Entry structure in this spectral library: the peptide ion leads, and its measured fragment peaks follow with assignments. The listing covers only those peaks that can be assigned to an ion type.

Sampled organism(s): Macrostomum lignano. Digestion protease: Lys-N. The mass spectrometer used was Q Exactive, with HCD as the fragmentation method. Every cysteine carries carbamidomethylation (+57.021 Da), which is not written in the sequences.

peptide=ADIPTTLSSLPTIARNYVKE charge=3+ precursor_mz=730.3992
[102.056, 17] (Imm-E)
[136.076, 49] (Imm-Y)
[148.060, 9] (y1)
[159.077, 17] (a2)
[187.072, 27] (b2)
[259.129, 9] (y2-NH3)
[276.156, 56] (y2)
[282.145, 51] (b3-H2O)
[298.176, 9] (internal SLP)
[300.156, 37] (b3)
[413.240, 12] (internal IPTT)
[500.273, 8] (internal PTTLS)
[595.831, 32] (y10++)
[630.683, 11] (y17+++)
[739.405, 19] (y13++)
[795.948, 13] (y14++)
[846.472, 17] (y15++)
[879.470, 16] (y7)
[896.996, 15] (y16++)
[945.521, 26] (y17++)
[1190.655, 100] (y10)
[1303.734, 8] (y11)
[1390.773, 13] (y12)
[1477.802, 15] (y13)
Probability correct: 99%

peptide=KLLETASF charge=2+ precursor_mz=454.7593
[101.108, 2] (a1)
[120.081, 100] (Imm-F)
[131.082, 1] (internal AS-CO)
[145.097, 2] (internal TA-CO)
[159.077, 3] (internal AS)
[166.087, 71] (y1)
[173.092, 3] (internal TA)
[199.181, 2] (internal LL-CO)
[214.192, 2] (a2)
[224.176, 2] (b2-H2O)
[225.160, 1] (b2-NH3)
[227.176, 3] (internal LL)
[235.108, 9] (y2-H2O)
[242.186, 2] (b2)
[243.134, 4] (internal LE)
[253.119, 29] (y2)
[260.125, 2] (internal TAS)
[284.125, 2] (internal ETA-H2O)
[284.179, 1] (b5-H2O++)
[302.135, 1] (internal ETA)
[306.145, 3] (y3-H2O)
[326.171, 3] (internal LET-H2O)
[337.260, 4] (b3-H2O)
[344.182, 3] (internal LET)
[355.271, 4] (b3)
[407.193, 2] (y4-H2O)
[415.219, 3] (internal LETA)
[466.303, 1] (b4-H2O)
[484.314, 3] (b4)
[567.352, 6] (b5-H2O)
[585.362, 4] (b5)
[628.404, 3] (a6)
[638.388, 4] (b6-H2O)
[656.399, 6] (b6)
[725.419, 3] (b7-H2O)
[743.431, 3] (b7)
Probability correct: 99%

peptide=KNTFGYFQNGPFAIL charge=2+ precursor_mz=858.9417
[101.072, 12] (Imm-Q)
[120.081, 100] (Imm-F)
[136.076, 60] (Imm-Y)
[226.119, 10] (b2-NH3)
[243.146, 13] (b2)
[245.186, 32] (y2)
[298.212, 8] (y3-H2O)
[302.150, 13] (internal GPF)
[316.166, 28] (internal PFA)
[344.193, 11] (b3)
[368.161, 11] (internal FGY)
[373.189, 16] (internal GPFA)
[491.263, 10] (b4)
[579.274, 21] (b10++)
[618.793, 10] (b11-H2O++)
[693.336, 8] (b6-H2O)
[694.320, 9] (b6-NH3)
[711.347, 30] (b6)
[986.474, 11] (b8)
[1083.487, 8] (b9-NH3)
[1100.518, 12] (b9)
[1140.518, 12] (b10-NH3)
[1157.538, 26] (b10)
[1472.699, 11] (b13)
Probability correct: 99%